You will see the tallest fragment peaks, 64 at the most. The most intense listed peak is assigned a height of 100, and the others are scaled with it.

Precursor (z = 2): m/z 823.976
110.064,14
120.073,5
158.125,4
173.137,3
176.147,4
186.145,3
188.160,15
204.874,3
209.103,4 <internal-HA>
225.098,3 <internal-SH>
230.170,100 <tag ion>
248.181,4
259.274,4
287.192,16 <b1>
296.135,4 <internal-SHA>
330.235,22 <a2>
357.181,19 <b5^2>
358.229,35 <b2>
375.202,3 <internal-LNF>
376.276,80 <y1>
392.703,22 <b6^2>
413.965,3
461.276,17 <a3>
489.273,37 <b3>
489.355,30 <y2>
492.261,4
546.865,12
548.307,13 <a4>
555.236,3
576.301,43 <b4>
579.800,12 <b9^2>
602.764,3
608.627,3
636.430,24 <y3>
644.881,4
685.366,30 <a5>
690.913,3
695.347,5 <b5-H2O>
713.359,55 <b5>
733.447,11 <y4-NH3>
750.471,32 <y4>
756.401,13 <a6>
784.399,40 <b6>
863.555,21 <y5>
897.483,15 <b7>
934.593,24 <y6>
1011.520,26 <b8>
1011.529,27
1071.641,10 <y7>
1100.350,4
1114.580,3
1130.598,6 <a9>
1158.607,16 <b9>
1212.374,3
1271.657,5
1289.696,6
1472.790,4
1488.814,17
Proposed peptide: (tmt)-GAMSHALNFIK(tmt), high, 99%
Modifications: a TMT 6/10/11-plex tag on the N-terminus and a TMT 6/10/11-plex tag on K11
Calculated mass: 1645.9380 Da
Share of listed intensity explained: 83%
Bond coverage: 10 of 10
Protein's organism: Homo sapiens
Measured neutral mass: 1645.937 Da

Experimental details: The sample originates from Homo sapiens. Secretomes dried, processed by SP3, digested with trypsin/LysC, TMT-labelled, pooled, high-pH reversed-phase fractionated into 8 fractions; nanoLC C18 50 cm, DDA on Q Exactive Plus or Orbitrap Fusion Lumos. Recorded for this sample: material: secretome (cell culture supernatant). The digesting enzyme was trypsin.